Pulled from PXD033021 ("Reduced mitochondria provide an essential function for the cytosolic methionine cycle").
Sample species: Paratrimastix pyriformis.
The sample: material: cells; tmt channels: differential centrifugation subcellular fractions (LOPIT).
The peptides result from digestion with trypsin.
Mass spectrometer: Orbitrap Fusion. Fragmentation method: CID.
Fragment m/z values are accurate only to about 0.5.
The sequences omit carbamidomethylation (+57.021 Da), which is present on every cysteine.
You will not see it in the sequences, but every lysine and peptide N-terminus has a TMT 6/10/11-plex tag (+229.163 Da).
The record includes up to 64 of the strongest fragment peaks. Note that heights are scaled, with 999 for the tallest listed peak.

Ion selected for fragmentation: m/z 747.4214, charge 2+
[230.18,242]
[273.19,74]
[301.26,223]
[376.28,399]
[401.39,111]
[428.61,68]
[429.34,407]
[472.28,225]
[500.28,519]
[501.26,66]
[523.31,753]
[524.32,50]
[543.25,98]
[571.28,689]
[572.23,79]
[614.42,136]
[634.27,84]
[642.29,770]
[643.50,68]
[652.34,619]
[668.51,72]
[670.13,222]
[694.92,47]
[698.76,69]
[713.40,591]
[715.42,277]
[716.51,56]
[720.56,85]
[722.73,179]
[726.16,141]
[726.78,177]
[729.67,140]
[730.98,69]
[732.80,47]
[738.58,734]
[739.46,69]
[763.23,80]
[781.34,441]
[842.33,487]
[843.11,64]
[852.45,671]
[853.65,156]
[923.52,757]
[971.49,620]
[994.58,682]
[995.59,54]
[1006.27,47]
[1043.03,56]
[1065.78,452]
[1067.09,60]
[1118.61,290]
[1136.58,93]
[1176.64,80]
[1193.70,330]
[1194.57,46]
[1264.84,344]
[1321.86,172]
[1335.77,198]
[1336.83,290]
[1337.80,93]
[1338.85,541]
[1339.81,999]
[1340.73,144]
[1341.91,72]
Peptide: AQAAAAEQ[+0.9840]FK
Confidence: confident
Modified residues: deamidation on Q8 | Chemical formula: C61[13C]8H110N14[15N]2O20 | Monoisotopic mass: 1492.8291 Da | Error: -0.6 ppm | Cleavages seen: 9 of 9 | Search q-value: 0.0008 | Protein match: Nascent polypeptide-associated complex subunit alpha (PAPYR_5623, A0ABQ8UHE0) | Measured neutral mass: 1492.828 Da | Residues the ladder does not order: none
Peak annotations: b5 at 642.29; y6 at 923.52; y2 at 523.31; parent-H2O(2+) at 738.58; b4 at 571.28; y7 at 994.58; y5 at 852.45; b8 at 971.49; y3 at 652.34; b6 at 713.40; b3 at 500.28; b7 at 842.33; y4 at 781.34; b2 at 429.34; y1 at 376.28; y9 at 1193.70; b9 at 1118.61; a3 at 472.28; b1 at 301.26; y5 13C at 853.65; a5 at 614.42; a2 at 401.39; a4 at 543.25; y3-H2O at 634.27; y9-NH3 at 1176.64; b4 13C at 572.23; a1 at 273.19; b3 13C at 501.26; y7 13C at 995.59; y2 13C at 524.32; y9 13C at 1194.57